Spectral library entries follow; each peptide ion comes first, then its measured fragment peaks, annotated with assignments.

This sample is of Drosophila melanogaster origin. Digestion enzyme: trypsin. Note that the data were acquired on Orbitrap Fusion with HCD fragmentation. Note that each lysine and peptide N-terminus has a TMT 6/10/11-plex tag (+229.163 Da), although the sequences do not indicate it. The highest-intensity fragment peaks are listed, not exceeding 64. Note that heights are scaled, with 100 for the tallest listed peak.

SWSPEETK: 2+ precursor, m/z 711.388
173.150 5.3%
175.119 9.4%
175.156 3.4%
176.160 6.7%
183.149 4.0%
186.153 4.8%
188.160 7.5%
227.102 3.8% (int(PE))
229.167 3.0%
230.170 100.0% (tag ion)
248.181 6.2%
287.191 3.2%
289.207 16.4% (a1)
299.191 3.2%
317.202 46.4% (b1)
356.145 3.3% (int(PEE))
358.229 4.6%
372.726 5.4%
376.275 32.8% (y1)
416.733 2.8% (y5^2+)
463.307 4.7%
473.328 5.7%
475.286 20.4% (a2)
477.323 26.2% (y2)
485.271 4.0% (b2-H2O)
503.281 29.0% (b2)
562.319 15.9% (a3)
572.303 5.6% (b3-H2O)
588.355 4.0% (y3-H2O)
590.313 43.7% (b3)
592.348 6.1%
600.363 3.5%
606.366 20.0% (y3)
618.345 3.1%
654.042 4.1%
663.387 5.1%
674.334 3.0%
675.334 4.1%
677.342 4.2%
689.374 3.5%
696.380 4.7%
702.381 7.9% (prec-H2O^2+)
735.408 8.1% (y4)
781.407 5.8%
788.411 3.7% (a5)
792.429 6.0%
814.453 2.7% (y5-H2O)
816.409 13.1% (b5)
832.461 72.7% (y5)
901.487 3.3% (y6-H2O)
917.456 5.4% (a6)
919.493 31.1% (y6)
945.451 12.2% (b6)
1002.566 6.2%
1018.504 2.8% (a7)
1046.498 5.7% (b7)
1064.510 7.4%
1105.572 13.4% (y7)
1192.603 12.2%
1246.623 4.5%
1247.631 4.5%
1263.640 17.2%
1264.640 39.5%
1266.648 31.3%
Estimated confidence: high

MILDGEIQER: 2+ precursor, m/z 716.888
120.081 3.5%
136.076 3.0%
158.093 9.3% (y1-NH3)
175.119 40.9% (y1)
176.160 5.5%
186.153 3.0%
188.160 7.4%
226.119 3.2%
230.170 81.2% (tag ion)
241.082 3.9%
242.150 4.7% (int(IQ))
248.181 14.8%
258.109 3.5% (int(QE))
269.125 4.3%
273.212 2.8%
287.135 5.3% (y2-NH3)
302.098 4.2% (int(DGE))
304.162 4.8% (y2)
333.216 19.5% (a1)
344.213 2.9%
361.211 43.7% (b1)
376.276 14.8%
380.156 3.6%
397.183 6.9%
398.167 5.5%
415.182 4.0% (int(LDGE))
415.194 5.4% (y3-NH3)
416.130 2.8%
432.220 4.2% (y3)
446.300 8.2% (a2)
457.297 2.7%
473.328 6.2%
474.295 29.5% (b2)
522.827 4.2%
536.824 7.4%
544.366 2.9%
545.305 23.3% (y4)
547.341 2.7%
587.379 15.2% (b3)
596.361 6.1%
610.358 3.2%
633.299 2.7%
634.373 7.0%
702.406 45.1% (b4)
707.882 3.7% (prec-H2O^2+)
731.369 100.0% (y6)
759.428 15.6% (b5)
803.411 2.8%
829.369 3.0% (y7-NH3)
846.396 14.8% (y7)
859.484 6.0%
860.477 15.1% (a6)
888.471 57.7% (b6)
959.480 22.5% (y8)
973.560 3.6% (a7)
1001.555 15.8% (b7)
1072.565 24.6% (y9)
1072.640 3.6%
1129.613 6.2% (b8)
1203.605 10.9%
1257.618 5.9%
1260.626 3.2%
1274.642 31.4%
1275.642 52.6%
Estimated confidence: high

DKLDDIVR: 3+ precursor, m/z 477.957
142.098 2.7%
158.092 6.5% (y1-NH3)
175.119 36.2% (y1)
176.160 3.0%
188.160 3.0%
197.128 8.5%
225.123 4.6%
229.118 3.1% (int(LD))
230.170 36.8% (tag ion)
248.181 4.7%
257.161 5.0% (y2-NH3)
273.212 3.1%
274.187 3.0% (y2)
294.145 18.1%
337.734 3.1%
345.197 8.3% (b1)
349.244 2.6%
351.731 4.2% (b2^2+)
376.276 13.9%
377.239 5.3%
387.271 29.9% (y3)
393.213 3.8%
394.275 2.9%
398.260 6.5%
408.273 2.6% (b3^2+)
458.779 4.1%
465.786 18.2% (b4^2+)
468.795 2.6%
473.328 20.1%
487.308 6.6%
502.298 19.0% (y4)
515.320 2.5%
522.798 3.4%
523.300 100.0% (b5^2+)
523.344 4.0%
544.337 8.6% (y7^2+)
544.365 6.5%
565.844 3.1%
566.386 3.0%
579.842 12.3% (b6^2+)
594.381 9.3%
601.851 5.6%
617.326 4.2% (y5)
628.856 3.6%
637.369 13.7%
637.869 26.1%
701.404 5.3% (int(KLDD))
710.476 2.6%
730.409 3.3% (y6)
772.441 2.9%
773.440 4.3%
775.449 3.5%
779.457 3.1%
796.458 3.5%
797.458 8.3%
799.464 7.5%
887.468 5.9%
888.467 9.8%
890.475 6.9%
930.541 2.6%
1045.596 2.8% (b5)
1115.606 4.8%
1117.602 6.8%
1121.622 5.6%
Estimated confidence: high

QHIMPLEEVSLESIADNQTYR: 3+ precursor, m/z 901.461
173.129 8.6% (int(SL-CO))
175.119 11.4% (y1)
183.149 17.6% (int(PL-CO))
201.123 6.4% (int(SL))
211.144 15.1% (int(PL))
230.170 7.8% (tag ion)
243.109 2.8% (int(NQ))
243.134 4.0% (int(LE))
248.147 4.5% (b2^2+)
259.092 6.4% (int(EE))
290.692 2.7%
304.689 16.1% (b3^2+)
312.155 4.1% (int(SLE-H2O))
321.156 3.1% (y2-NH3)
330.166 3.5% (int(SLE))
330.234 3.4% (a1)
338.182 5.1% (y2)
340.187 23.1% (int(PLE))
342.184 2.8% (int(IMP))
358.229 16.1% (b1)
370.210 23.1% (b4^2+)
372.176 2.7% (int(LEE))
376.275 2.7%
418.736 9.5% (b5^2+)
439.230 5.0% (y3)
441.234 2.9%
461.281 6.1%
467.293 7.9% (a2)
469.229 25.8% (int(PLEE))
471.226 2.7% (int(MPLE))
475.278 10.8% (b6^2+)
495.288 57.4% (b2)
525.802 3.5%
539.800 20.1% (b7^2+)
567.289 3.6% (y4)
568.297 3.7% (int(PLEEV))
580.377 9.4% (a3)
590.323 3.0%
600.270 3.3%
604.321 28.1% (b8^2+)
608.372 59.6% (b3)
637.322 2.8%
653.855 3.8% (b9^2+)
664.304 4.2% (y5-NH3)
681.332 41.3% (y5)
688.366 11.2% (b10-H2O^2+)
688.867 11.6% (b10-H2O^2+ isotope)
697.371 2.7% (b10^2+)
697.873 2.8% (b10^2+ isotope)
711.418 5.5% (a4)
738.410 2.8%
739.413 100.0% (b4)
796.359 16.1% (y6)
867.396 31.6% (y7)
949.550 7.9% (b6)
980.480 11.8% (y8)
1067.512 26.4% (y9)
1078.592 6.8% (b7)
1178.545 4.4% (y10-H2O)
1196.555 16.8% (y10)
1207.635 6.6% (b8)
1309.639 5.8% (y11)
1396.671 12.0% (y12)
1397.674 12.3% (y12 isotope)
Estimated confidence: high

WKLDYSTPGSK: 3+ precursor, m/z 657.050
136.076 21.5% (immonium Y)
173.150 6.3%
175.119 13.7%
176.160 6.6%
188.160 6.2%
230.161 5.3%
230.170 100.0% (tag ion)
248.181 45.8%
273.212 7.6%
273.676 5.4%
288.203 14.7%
289.162 6.5%
301.207 5.9%
315.259 4.9%
331.218 8.9%
343.254 7.4%
358.229 16.4%
376.276 69.8% (y1)
432.265 5.0%
447.313 9.2%
459.313 9.5%
463.308 6.1% (y2)
472.272 13.7%
473.329 20.1%
501.313 33.5% (b4^2+)
513.335 8.1%
520.329 9.3% (y3)
546.345 15.4%
556.366 9.3%
573.321 5.0%
577.356 6.4%
579.335 7.6%
582.844 5.1% (b5^2+)
602.372 7.1%
610.343 6.8%
617.382 37.2% (y4)
624.392 16.6%
624.894 90.6%
626.361 7.7% (b6^2+)
626.862 7.9% (b6^2+ isotope)
642.096 4.9%
662.887 4.9%
663.389 7.3%
664.423 5.8%
665.427 7.2%
671.393 9.5%
675.387 7.4%
688.347 11.7%
693.421 8.7%
707.063 4.9%
745.368 9.5%
784.477 8.3%
846.502 4.9%
847.503 4.9%
874.411 19.0%
906.512 6.8%
907.513 9.5%
908.015 17.1%
968.526 7.6% (y7)
1091.653 8.9%
1092.655 9.5%
1156.645 6.1%
1157.639 7.7%
1159.643 9.8%
Estimated confidence: high

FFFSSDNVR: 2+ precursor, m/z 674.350
120.081 30.8% (immonium F)
158.093 11.8% (y1-NH3)
175.119 56.6% (y1)
186.124 7.4%
186.153 5.1%
188.160 9.6%
230.170 100.0% (tag ion)
232.140 6.1%
248.181 10.4%
256.093 6.7%
257.161 7.5% (y2-NH3)
266.077 12.8%
274.187 8.1% (y2)
284.088 20.7%
334.140 6.8%
349.244 23.6% (a1)
352.150 14.9%
369.177 6.7%
369.211 5.8%
371.204 13.4% (y3-NH3)
376.276 22.4%
377.239 41.0% (b1)
388.230 75.8% (y3)
408.227 5.7%
490.298 6.2%
496.312 9.5% (a2)
524.307 33.5% (b2)
526.782 5.7%
558.345 8.7%
561.356 8.7%
573.336 9.5%
587.299 14.8%
590.289 5.8% (y5)
629.382 7.3%
643.381 7.0% (a3)
665.344 7.0% (prec-H2O^2+)
671.376 28.2% (b3)
677.321 14.4% (y6)
686.422 6.4%
700.383 5.9%
703.410 6.0%
737.414 6.4%
758.406 15.9% (b4)
773.452 10.5%
774.467 9.8%
776.370 6.1%
824.390 19.8% (y7)
845.440 7.7% (b5)
870.468 6.0%
872.468 26.8%
887.495 20.5%
951.494 5.5%
960.467 54.5% (b6)
971.459 35.4% (y8)
1019.537 13.6%
1046.515 5.2% (a7)
1052.558 5.6%
1074.510 26.1% (b7)
1118.527 18.6%
1172.541 6.0%
1175.550 6.5%
1189.564 30.9%
1190.564 56.7%
1192.572 51.3%
Estimated confidence: high